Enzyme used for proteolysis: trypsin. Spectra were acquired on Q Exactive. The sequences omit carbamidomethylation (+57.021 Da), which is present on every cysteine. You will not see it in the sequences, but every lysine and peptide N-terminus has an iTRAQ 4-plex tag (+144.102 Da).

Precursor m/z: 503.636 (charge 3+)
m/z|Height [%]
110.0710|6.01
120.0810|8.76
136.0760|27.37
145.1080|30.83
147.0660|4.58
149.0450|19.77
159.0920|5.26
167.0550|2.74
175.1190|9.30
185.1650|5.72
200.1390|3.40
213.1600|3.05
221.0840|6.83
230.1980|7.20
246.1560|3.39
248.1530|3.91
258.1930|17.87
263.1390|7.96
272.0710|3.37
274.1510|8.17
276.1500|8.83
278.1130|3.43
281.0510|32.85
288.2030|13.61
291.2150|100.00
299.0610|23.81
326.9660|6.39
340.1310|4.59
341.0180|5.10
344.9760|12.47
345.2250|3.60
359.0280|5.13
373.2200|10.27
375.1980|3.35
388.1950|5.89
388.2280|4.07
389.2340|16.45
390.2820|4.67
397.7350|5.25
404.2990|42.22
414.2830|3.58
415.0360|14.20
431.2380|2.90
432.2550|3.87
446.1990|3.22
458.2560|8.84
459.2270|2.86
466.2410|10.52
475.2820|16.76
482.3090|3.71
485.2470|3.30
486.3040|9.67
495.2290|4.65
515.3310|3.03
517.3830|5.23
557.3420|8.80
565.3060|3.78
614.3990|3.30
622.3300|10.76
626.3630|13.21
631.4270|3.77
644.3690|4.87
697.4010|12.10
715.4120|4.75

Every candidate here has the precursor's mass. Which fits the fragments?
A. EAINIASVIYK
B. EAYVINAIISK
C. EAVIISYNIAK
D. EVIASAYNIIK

Option D: EVIASAYNIIK. Matched b and y ions: 2 for A, 2 for B, 3 for C and 10 for D.

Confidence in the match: almost certain
Assigned peaks:
| m/z | ion |
|---|---|
| 136.08 | immonium Y |
| 145.11 | cleaved tag |
| 185.17 | int VI-CO |
| 213.16 | int VI |
| 246.16 | a(1)+ |
| 274.15 | b(1)+ |
| 278.11 | int YN |
| 291.22 | y(1)+ |
| 345.23 | a(2)+ |
| 373.22 | b(2)+ |
| 389.23 | y(5)-NH3++ |
| 404.30 | y(2)+ |
| 486.30 | b(3)+ |
| 517.38 | y(3)+ |
| 557.34 | b(4)+ |
| 614.40 | y(4)-NH3+ |
| 626.36 | b(5)-H2O+ |
| 631.43 | y(4)+ |
| 644.37 | b(5)+ |
| 697.40 | b(6)-H2O+ |
| 715.41 | b(6)+ |